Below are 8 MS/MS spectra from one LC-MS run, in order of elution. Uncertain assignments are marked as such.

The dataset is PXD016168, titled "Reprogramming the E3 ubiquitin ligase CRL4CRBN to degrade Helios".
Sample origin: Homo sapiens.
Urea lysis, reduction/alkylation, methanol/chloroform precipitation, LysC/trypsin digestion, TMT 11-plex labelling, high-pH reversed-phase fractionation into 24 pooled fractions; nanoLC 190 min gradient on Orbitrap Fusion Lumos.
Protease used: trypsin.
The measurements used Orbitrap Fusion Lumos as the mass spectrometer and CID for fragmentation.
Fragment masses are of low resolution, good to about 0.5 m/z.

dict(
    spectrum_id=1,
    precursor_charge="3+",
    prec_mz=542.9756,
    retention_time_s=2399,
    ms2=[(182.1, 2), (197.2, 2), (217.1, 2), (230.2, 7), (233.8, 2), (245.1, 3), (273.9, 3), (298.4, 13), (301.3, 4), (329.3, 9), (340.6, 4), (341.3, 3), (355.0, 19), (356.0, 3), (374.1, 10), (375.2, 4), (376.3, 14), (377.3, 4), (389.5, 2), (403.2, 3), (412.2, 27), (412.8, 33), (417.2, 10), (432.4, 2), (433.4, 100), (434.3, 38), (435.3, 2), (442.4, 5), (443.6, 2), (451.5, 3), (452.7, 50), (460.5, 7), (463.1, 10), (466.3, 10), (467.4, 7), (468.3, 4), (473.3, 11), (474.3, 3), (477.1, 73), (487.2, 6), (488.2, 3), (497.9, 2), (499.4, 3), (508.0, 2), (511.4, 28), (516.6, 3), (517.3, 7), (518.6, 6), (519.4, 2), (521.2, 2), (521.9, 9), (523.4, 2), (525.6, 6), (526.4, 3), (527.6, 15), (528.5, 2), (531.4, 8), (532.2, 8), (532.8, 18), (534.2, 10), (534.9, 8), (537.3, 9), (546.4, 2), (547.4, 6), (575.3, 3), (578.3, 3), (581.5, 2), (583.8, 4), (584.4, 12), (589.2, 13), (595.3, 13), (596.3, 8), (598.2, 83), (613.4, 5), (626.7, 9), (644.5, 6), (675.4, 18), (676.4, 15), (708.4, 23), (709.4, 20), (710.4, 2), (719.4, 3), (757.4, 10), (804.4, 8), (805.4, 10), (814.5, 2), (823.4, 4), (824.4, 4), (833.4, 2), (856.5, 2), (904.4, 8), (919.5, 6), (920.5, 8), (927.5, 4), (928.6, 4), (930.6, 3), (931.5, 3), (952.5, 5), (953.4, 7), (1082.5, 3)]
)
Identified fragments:
m/z 376.3: y1
m/z 433.4: y2
m/z 546.4: y3
m/z 675.4: y4
m/z 804.4: y5
m/z 919.5: y6
m/z 329.3: b1
m/z 466.3: b2
m/z 595.3: b3
m/z 298.4: b3(2+)
m/z 708.4: b4
m/z 355.0: b4(2+)
m/z 823.4: b5
m/z 412.2: b5(2+)
m/z 952.5: b6
m/z 477.1: b6(2+)
m/z 598.2: b8(2+)
m/z 626.7: b9(2+)
m/z 301.3: a1
m/z 537.3: parent-H2O(3+)
m/z 377.3: y1 isotope
m/z 434.3: y2 isotope
Rank 1: (tmt)-VHELN(deam)EEIGK(tmt)
Chance of being right: 0.98
Not ruled out: -

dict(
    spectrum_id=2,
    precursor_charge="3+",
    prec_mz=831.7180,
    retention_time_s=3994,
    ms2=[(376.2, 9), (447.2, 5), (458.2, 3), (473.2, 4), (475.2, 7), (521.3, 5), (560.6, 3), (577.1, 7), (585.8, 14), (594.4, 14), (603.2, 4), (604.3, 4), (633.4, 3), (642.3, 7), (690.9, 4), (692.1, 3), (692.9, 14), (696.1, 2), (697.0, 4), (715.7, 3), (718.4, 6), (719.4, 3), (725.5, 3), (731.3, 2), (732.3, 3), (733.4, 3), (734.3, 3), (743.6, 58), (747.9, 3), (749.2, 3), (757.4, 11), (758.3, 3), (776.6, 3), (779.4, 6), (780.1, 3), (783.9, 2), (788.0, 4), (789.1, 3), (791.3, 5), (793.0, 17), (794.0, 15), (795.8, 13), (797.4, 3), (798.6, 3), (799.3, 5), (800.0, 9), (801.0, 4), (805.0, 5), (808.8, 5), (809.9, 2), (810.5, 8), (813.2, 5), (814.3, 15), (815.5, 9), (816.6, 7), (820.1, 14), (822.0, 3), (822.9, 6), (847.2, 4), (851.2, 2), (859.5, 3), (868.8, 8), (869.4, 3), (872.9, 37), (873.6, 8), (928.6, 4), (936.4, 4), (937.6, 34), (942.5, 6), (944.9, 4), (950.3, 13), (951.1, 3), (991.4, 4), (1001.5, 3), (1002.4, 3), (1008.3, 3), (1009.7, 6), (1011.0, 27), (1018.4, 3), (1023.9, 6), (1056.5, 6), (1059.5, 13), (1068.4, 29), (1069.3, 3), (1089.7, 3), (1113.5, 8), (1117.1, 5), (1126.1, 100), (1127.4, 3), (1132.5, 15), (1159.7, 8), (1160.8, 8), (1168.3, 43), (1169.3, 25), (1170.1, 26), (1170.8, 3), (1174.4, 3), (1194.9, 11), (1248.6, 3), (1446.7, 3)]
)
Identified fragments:
m/z 376.2: y1
m/z 475.2: y2
m/z 585.8: y8(2+)
m/z 692.9: y10(2+)
m/z 743.6: y11(2+)
m/z 793.0: y12(2+)
m/z 872.9: y13(2+)
m/z 937.6: y14(2+)
m/z 1011.0: y15(2+)
m/z 1068.4: y16(2+)
m/z 1126.1: y17(2+)
m/z 473.2: b4
m/z 749.2: b6
m/z 1008.3: b8
m/z 731.3: b6-H2O
m/z 732.3: b6-NH3
m/z 991.4: b8-NH3
m/z 1059.5: b18(2+) or y16-H2O(2+)
Rank 1: NQDDFEC(cam)VTTLEGHENEVK(tmt)
Chance of being right: 0.99
Not ruled out: -

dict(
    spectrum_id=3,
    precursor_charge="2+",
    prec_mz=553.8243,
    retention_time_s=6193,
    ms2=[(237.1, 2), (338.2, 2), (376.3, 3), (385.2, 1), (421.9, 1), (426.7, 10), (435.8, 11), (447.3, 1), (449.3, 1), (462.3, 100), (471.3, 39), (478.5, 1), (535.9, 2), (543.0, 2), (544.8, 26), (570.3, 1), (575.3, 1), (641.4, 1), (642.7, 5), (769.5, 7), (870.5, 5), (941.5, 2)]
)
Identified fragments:
m/z 237.1: y2
m/z 338.2: y3
m/z 570.3: b3
m/z 641.4: b4
m/z 769.5: b5
m/z 870.5: b6
m/z 941.5: b7
m/z 544.8: parent-H2O(2+)
Rank 1: (tmt)-VIQAQTAF
Chance of being right: 0.95
Not ruled out: -

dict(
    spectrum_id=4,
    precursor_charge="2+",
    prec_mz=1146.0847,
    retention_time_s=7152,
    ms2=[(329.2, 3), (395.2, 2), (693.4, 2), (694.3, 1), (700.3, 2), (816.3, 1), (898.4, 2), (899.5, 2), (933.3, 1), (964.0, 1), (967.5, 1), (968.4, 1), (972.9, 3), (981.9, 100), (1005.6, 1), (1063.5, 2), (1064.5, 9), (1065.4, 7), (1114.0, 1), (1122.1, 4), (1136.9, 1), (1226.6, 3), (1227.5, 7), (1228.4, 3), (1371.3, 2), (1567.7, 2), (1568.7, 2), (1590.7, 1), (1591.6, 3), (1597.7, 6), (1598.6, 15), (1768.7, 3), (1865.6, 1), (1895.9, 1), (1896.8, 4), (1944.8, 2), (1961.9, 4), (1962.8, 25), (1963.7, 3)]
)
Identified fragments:
m/z 395.2: y3
m/z 967.5: y9
m/z 1064.5: y10
m/z 1227.5: y11
m/z 1597.7: y15
m/z 1961.9: y19
m/z 981.9: y19(2+)
m/z 329.2: b1
m/z 693.4: b5
m/z 1226.6: b10
m/z 1895.9: b17
m/z 1944.8: y19-NH3
m/z 694.3: b5 isotope
m/z 1065.4: y10 isotope
m/z 1228.4: y11 isotope
Rank 1: (tmt)-VPPGLPSSVYPPSSGEDYGR as its M+1 isotope
Chance of being right: 0.90
Not ruled out: -

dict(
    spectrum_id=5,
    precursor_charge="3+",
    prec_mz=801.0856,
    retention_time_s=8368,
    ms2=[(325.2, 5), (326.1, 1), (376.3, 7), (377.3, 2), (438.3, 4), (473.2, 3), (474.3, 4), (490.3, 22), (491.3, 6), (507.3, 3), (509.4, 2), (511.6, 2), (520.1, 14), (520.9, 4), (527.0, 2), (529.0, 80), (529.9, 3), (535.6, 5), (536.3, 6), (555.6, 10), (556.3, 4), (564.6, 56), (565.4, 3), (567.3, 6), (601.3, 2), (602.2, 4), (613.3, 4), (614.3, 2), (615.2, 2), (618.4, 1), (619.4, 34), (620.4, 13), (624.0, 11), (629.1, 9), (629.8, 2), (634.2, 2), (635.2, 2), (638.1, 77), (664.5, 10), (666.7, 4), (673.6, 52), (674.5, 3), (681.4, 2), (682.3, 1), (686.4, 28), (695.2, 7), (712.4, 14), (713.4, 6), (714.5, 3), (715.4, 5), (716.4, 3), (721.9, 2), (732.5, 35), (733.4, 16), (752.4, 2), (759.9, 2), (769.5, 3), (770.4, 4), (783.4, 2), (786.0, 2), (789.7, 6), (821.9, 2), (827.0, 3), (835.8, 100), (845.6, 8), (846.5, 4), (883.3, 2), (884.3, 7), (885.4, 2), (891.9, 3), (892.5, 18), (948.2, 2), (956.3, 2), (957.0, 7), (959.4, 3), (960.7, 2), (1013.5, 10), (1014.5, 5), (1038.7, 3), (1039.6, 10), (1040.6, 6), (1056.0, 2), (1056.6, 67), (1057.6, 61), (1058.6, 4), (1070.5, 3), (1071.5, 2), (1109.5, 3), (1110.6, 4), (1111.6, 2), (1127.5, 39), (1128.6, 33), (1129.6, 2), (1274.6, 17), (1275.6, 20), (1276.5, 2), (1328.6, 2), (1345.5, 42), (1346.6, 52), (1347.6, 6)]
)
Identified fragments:
m/z 376.3: y1
m/z 490.3: y2
m/z 619.4: y3
m/z 732.5: y4
m/z 1056.6: y7
m/z 529.0: y7(2+)
m/z 613.3: b4
m/z 712.4: b5
m/z 769.5: b6
m/z 1070.5: b9
m/z 1274.6: b11
m/z 1345.5: b12
m/z 673.6: b12(2+)
m/z 721.9: b13(2+)
m/z 835.8: b15(2+)
m/z 601.3: y3-H2O
m/z 715.4: y4-NH3
m/z 1039.6: y7-NH3
m/z 1328.6: b12-NH3
m/z 664.5: b12-H2O(2+)
m/z 564.6: b10(2+) or y8(2+)
m/z 629.1: y9-H2O(2+) or b11-H2O(2+)
m/z 638.1: y9(2+) or b11(2+)
m/z 686.4: y11-NH3(2+) or y11-H2O(2+)
m/z 1013.5: b8 or b18(2+)
m/z 1127.5: b10 or y8
m/z 377.3: y1 isotope
m/z 491.3: y2 isotope
m/z 620.4: y3 isotope
m/z 713.4: b5 isotope
m/z 716.4: y4-NH3 isotope
m/z 733.4: y4 isotope
m/z 1040.6: y7-NH3 isotope
m/z 1071.5: b9 isotope
Rank 1: (tmt)-D(-h2o)ATNVGDEGGFAPNILENK(tmt)
Chance of being right: 0.45
Not ruled out: (tmt)-DAT(-h2o)NVGDEGGFAPNILENK(tmt) (0.30); (tmt)-DATNVGD(-h2o)EGGFAPNILENK(tmt) (0.05)

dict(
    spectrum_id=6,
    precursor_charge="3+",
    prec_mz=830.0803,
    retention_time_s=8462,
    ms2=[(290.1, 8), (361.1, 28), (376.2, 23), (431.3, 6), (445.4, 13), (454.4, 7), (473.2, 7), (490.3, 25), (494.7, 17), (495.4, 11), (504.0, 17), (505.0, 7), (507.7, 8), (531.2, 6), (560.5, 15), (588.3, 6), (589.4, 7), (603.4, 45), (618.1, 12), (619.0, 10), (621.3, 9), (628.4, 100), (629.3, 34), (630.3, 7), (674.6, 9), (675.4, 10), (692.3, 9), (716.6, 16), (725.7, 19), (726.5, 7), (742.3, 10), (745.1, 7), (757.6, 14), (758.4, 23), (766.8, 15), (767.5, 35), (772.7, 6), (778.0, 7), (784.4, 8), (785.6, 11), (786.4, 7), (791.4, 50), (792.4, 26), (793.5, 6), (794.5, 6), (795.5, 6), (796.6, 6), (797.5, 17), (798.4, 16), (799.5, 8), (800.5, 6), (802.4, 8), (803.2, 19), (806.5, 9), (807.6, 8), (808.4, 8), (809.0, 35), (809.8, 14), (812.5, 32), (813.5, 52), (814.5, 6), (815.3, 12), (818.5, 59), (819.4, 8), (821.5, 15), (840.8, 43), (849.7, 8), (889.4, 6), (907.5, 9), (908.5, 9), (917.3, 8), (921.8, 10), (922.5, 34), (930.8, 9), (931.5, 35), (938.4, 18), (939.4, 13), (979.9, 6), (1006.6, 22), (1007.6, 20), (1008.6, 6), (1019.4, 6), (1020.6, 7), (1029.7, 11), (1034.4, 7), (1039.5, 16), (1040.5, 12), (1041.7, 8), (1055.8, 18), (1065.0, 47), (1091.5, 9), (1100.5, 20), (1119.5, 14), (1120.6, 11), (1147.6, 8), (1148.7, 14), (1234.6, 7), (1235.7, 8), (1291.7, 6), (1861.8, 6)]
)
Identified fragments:
m/z 290.1: y2
m/z 361.1: y3
m/z 531.2: y5
m/z 628.4: y6
m/z 791.4: y7
m/z 938.4: y8
m/z 1039.5: y9
m/z 742.3: y14(2+)
m/z 621.3: b3
m/z 692.3: b4
m/z 806.5: b5
m/z 907.5: b6
m/z 1006.6: b7
m/z 504.0: b7(2+)
m/z 1119.5: b8
m/z 560.5: b8(2+)
m/z 1234.6: b9
m/z 1291.7: b10
m/z 725.7: b12(2+)
m/z 849.7: b14(2+)
m/z 930.8: b15(2+)
m/z 979.9: b16(2+)
m/z 1065.0: b18(2+)
m/z 1100.5: b19(2+)
m/z 603.4: b3-H2O
m/z 889.4: b6-H2O
m/z 716.6: b12-H2O(2+)
m/z 1148.7: b20-H2O(2+)
m/z 629.3: y6 isotope
m/z 792.4: y7 isotope
m/z 939.4: y8 isotope
m/z 1040.5: y9 isotope
m/z 1120.6: b8 isotope
Rank 1: (tmt)-DLYANTVLS(fo)GGTTM(ox)YPGIADR
Chance of being right: 0.85
Not ruled out: -

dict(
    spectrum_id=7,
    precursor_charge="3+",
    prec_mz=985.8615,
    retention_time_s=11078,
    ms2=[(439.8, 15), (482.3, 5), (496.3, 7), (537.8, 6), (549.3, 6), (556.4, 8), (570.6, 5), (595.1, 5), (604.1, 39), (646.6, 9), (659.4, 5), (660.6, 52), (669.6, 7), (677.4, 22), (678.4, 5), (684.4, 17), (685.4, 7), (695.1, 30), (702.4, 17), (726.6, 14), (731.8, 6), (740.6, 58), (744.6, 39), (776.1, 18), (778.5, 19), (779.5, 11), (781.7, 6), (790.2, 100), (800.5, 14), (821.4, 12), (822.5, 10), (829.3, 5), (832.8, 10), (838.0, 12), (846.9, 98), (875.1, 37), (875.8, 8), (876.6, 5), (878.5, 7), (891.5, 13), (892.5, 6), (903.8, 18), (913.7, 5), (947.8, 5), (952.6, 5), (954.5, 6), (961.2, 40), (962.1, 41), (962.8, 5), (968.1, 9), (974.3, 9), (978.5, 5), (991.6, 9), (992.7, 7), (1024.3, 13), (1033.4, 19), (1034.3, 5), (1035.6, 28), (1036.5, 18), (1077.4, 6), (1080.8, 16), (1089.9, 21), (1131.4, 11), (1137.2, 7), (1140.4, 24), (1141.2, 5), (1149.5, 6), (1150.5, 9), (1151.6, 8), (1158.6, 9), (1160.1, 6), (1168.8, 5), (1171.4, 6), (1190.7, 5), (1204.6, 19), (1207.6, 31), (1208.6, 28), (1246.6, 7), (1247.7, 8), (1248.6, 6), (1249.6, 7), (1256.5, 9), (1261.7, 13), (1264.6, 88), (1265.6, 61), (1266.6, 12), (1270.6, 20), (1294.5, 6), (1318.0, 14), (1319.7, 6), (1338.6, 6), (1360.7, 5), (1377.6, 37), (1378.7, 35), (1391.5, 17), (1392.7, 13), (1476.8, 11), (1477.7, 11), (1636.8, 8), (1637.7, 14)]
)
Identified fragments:
m/z 549.3: y4
m/z 677.4: y6
m/z 778.5: y7
m/z 891.5: y8
m/z 978.5: y9
m/z 1035.6: y10
m/z 1150.5: y11
m/z 1207.6: y12
m/z 1264.6: y13
m/z 1377.6: y14
m/z 1476.8: y15
m/z 1636.8: y16
m/z 556.4: b3
m/z 684.4: b4
m/z 821.4: b5
m/z 878.5: b6
m/z 439.8: b6(2+)
m/z 991.6: b7
m/z 496.3: b7(2+)
m/z 604.1: b9(2+)
m/z 1319.7: b10
m/z 660.6: b10(2+)
m/z 740.6: b11(2+)
m/z 790.2: b12(2+)
m/z 846.9: b13(2+)
m/z 875.1: b14(2+)
m/z 903.8: b15(2+)
m/z 961.2: b16(2+)
m/z 1033.4: b18(2+)
m/z 1089.9: b19(2+)
m/z 1140.4: b20(2+)
m/z 1168.8: b21(2+)
m/z 1204.6: b22(2+)
m/z 1318.0: b24(2+)
m/z 1391.5: b25(2+)
m/z 659.4: y6-H2O
m/z 1246.6: y13-H2O
m/z 1360.7: y14-NH3
m/z 1080.8: b19-H2O(2+)
m/z 838.0: b13-NH3(2+) or b13-H2O(2+)
m/z 678.4: y6 isotope
m/z 685.4: b4 isotope
m/z 779.5: y7 isotope
m/z 892.5: y8 isotope
m/z 992.7: b7 isotope
m/z 1036.5: y10 isotope
m/z 1151.6: y11 isotope
m/z 1208.6: y12 isotope
m/z 1265.6: y13 isotope
m/z 1378.7: y14 isotope
m/z 1477.7: y15 isotope
Rank 1: (tmt)-NLVQHGITNLC(cam)VIGGDGSLTGANIFR
Chance of being right: 0.99
Not ruled out: -

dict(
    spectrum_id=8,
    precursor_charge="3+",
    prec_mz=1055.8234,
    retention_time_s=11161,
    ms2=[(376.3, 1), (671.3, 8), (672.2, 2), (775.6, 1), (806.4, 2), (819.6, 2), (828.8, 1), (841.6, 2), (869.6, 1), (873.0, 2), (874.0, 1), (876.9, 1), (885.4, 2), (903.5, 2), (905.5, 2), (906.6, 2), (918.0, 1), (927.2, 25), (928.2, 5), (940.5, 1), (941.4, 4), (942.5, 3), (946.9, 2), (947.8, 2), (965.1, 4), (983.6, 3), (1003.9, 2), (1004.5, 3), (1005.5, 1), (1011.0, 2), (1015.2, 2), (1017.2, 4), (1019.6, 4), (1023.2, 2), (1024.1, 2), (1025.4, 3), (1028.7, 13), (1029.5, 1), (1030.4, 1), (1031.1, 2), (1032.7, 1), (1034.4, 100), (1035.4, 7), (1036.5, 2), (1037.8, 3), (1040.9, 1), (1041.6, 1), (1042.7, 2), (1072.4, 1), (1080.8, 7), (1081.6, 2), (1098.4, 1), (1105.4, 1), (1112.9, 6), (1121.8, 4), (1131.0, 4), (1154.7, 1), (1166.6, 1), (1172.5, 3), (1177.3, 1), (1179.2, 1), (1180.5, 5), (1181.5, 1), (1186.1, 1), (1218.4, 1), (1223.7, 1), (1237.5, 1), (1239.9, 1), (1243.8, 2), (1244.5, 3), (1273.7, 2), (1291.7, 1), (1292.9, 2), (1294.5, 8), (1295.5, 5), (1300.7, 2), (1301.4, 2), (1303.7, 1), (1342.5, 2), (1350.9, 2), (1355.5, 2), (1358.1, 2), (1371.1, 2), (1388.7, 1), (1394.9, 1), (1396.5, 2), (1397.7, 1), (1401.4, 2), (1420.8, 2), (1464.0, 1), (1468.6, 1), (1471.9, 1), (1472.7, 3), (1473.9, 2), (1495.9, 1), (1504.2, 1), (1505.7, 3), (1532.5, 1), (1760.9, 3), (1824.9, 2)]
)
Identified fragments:
m/z 806.4: y6
m/z 905.5: y7
m/z 1004.5: y8
m/z 1396.5: y11
m/z 1034.4: y17(2+)
m/z 1300.7: y21(2+)
m/z 941.4: b6
m/z 671.3: b9(2+)
m/z 965.1: b14(2+)
m/z 903.5: y15-H2O(2+)
m/z 819.6: b12-H2O(2+)
m/z 906.6: y7 isotope
m/z 1005.5: y8 isotope
m/z 1397.7: y11 isotope
Rank 1: (tmt)-MGFC(cam)TDREDINSLC(cam)MTVVQNLM(ox)ER as its M+1 isotope
Chance of being right: 0.75
Not ruled out: (tmt)-MGFC(cam)TDREDIN(deam)SLC(cam)MTVVQNLM(ox)ER (0.20)